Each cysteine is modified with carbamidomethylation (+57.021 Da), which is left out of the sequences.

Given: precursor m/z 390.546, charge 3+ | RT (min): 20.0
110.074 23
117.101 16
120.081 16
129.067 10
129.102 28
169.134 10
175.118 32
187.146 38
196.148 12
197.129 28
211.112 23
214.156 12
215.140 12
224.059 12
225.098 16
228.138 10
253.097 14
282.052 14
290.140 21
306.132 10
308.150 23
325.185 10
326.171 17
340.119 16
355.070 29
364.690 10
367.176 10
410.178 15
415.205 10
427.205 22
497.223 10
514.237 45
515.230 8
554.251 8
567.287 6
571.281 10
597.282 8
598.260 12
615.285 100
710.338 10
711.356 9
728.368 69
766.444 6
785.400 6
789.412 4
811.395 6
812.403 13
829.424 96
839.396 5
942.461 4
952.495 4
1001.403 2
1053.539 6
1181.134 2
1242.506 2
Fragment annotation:
y1: 175.118
y3: 427.205
y4: 514.237
y5: 615.285
y5++: 308.150
y6: 728.368
y6++: 364.690
y7: 829.424
y7++: 415.205
b2: 228.138
y3-NH3: 410.178
y5-H2O: 597.282
y5-NH3: 598.260
y6-NH3: 711.356
y7-H2O: 811.395
y7-NH3: 812.403
y9-NH3: 1053.539
b2-NH3: 211.112
IT-CO internal: 187.146
IT-H2O internal: 197.129
IT internal: 215.140
SH internal: 225.098
immonium H: 110.074
Best match: VQITLTSHDR
Assignment confidence: almost certain, 99%
Chemical formula: C49H84N16O17
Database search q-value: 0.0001
Order not shown by the fragments: V1-Q2, H8-D9

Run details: organism=Oryctolagus cuniculus cuniculus. Recorded for this sample: strain: paternal line R; material: spermatozoa. The proteins had been digested by trypsin. For these measurements the instrument was TripleTOF 5600.